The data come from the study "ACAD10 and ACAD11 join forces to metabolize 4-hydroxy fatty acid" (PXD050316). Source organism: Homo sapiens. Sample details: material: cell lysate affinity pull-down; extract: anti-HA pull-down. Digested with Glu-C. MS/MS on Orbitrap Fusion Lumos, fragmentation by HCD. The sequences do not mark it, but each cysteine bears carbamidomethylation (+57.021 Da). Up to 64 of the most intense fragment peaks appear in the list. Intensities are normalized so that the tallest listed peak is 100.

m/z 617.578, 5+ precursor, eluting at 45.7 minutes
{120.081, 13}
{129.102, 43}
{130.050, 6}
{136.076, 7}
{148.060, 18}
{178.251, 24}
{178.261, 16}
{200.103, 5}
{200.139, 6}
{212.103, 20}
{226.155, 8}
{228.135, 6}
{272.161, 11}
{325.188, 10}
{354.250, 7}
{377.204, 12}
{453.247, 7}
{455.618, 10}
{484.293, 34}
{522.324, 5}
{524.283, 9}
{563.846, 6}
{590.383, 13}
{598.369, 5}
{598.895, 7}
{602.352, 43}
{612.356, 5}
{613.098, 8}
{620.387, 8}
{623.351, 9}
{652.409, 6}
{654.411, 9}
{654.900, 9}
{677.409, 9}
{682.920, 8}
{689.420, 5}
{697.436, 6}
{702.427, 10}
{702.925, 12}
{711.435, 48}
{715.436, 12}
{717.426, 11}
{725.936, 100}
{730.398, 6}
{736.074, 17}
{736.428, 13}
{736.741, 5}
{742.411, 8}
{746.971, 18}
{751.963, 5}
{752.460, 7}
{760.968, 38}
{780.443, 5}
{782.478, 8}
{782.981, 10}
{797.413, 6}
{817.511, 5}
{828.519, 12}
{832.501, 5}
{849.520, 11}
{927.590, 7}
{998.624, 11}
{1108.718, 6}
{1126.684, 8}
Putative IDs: {"LNKLLGRVTIAQGGVLPNIQAVLLPKKTE": "confident"}
PTMs: none | Theoretical neutral mass: 3082.8594 Da | Intensity explained: 69% | Cleavages seen: 18 of 28 | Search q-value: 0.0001 | Neutral mass: 3082.854 Da
What each peak is: y1-18 130.050; y1 148.060; int(AQ) 200.103; a2 200.139; int(PN) 212.103; b4-18^2+ 226.155; b2 228.135; int(LPN) 325.188; int(PKK) 354.250; y3 377.204; int(PNIQ) 453.247; b13^3+ 455.618; y13^3+ 484.293; int(PNIQA) 524.283; y10^2+ 563.846; b11^2+ 590.383; y5 602.352; y11^2+ 620.387; int(PNIQAV) 623.351; b12^2+ 654.411; y12^2+ 677.409; b13^2+ 682.920; b14-18^2+ 702.427; b14-17^2+ 702.925; b14^2+ 711.435; y6 715.436; y13-17^2+ 717.426; y13^2+ 725.936; b15-18^2+ 751.963; b15-17^2+ 752.460; b15^2+ 760.968; y14^2+ 782.478; y14^2+ iso1 782.981; b16^2+ 817.511; y7 828.519; y8 927.590; y9 998.624; b10 1108.718; y10 1126.684